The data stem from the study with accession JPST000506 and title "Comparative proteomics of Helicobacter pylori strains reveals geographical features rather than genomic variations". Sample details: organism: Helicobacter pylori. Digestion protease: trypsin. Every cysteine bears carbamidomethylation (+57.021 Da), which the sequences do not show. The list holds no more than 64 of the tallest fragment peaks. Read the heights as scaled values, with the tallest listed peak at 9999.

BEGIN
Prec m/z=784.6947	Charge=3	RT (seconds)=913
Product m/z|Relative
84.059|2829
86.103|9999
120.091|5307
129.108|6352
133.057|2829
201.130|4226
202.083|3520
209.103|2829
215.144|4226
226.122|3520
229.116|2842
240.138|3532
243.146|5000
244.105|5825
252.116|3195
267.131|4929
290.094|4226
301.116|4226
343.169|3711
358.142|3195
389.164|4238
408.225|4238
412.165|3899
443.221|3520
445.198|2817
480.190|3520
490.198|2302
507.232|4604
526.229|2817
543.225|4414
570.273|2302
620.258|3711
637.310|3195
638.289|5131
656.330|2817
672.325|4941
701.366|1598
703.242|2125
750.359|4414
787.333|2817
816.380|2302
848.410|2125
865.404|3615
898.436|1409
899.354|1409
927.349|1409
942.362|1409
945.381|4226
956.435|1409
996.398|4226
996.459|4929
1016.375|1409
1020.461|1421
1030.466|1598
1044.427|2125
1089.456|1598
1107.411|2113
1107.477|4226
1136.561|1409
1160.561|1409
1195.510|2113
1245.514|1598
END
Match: IEDQGLCEVLAQMDINDFNK, probability 0.99
Modifications: only the fixed ones
Monoisotopic mass: 2351.0773 Da
Error: -6.4 ppm
Matched intensity: 35%
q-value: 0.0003
Precursor neutral mass: 2351.062 Da
Order not shown by the fragments: I1-G5, A11-Q12, N16-D17, F18-K20
Interpreted peaks:
m/z 215.144: a2
m/z 243.146: y2-H2O
m/z 301.116: DQG internal
m/z 408.225: y3
m/z 490.198: y8-NH3 2+
m/z 526.229: b5-NH3
m/z 543.225: b5
m/z 620.258: y5-NH3
m/z 637.310: y5
m/z 638.289: b6-H2O
m/z 656.330: b6
m/z 750.359: y6
m/z 816.380: b7
m/z 848.410: y7-NH3
m/z 865.404: y7
m/z 945.381: b8
m/z 996.459: y8
m/z 1044.427: b9
m/z 1107.477: y9-NH3
m/z 1195.510: y10